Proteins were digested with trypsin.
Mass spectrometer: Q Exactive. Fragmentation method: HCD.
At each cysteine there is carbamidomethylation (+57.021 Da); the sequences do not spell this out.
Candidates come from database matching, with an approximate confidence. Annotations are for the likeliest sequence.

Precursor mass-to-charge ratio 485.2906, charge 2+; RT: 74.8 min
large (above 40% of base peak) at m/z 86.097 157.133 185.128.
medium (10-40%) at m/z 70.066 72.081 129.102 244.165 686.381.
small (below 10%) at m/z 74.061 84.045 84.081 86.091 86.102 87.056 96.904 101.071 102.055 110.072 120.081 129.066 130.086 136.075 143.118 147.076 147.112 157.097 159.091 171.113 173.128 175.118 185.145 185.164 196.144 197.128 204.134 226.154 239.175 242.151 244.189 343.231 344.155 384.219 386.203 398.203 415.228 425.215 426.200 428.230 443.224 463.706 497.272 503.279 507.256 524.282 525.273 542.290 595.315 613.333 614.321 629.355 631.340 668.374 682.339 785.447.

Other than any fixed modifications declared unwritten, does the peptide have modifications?
No.

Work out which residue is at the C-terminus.
K (lysine).

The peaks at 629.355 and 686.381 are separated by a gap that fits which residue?
Peak-to-peak difference 57.026; matches glycine (G), residue mass 57.021.

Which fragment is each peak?
147.112	y1 +K
244.165	y2 +P
343.231	y3 +V
629.355	y6 +TNA
686.381	y7 +G
785.447	y8 +V
185.128	b2 +LA
129.102	y1-H2O
130.086	y1-NH3
226.154	y2-H2O
668.374	y7-H2O
384.219	y8-H2O^2+
157.133	a2
143.118	int. AV-CO
157.097	int. VG
171.113	int. AV
197.128	int. VP
344.155	int. GTNA
386.203	int. TNAV
70.066	immonium P
72.081	immonium V
74.061	immonium T
84.081	immonium K-NH3
86.097	immonium L/I
87.056	immonium N

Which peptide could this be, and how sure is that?
LAVGTNAVPK, probability 0.99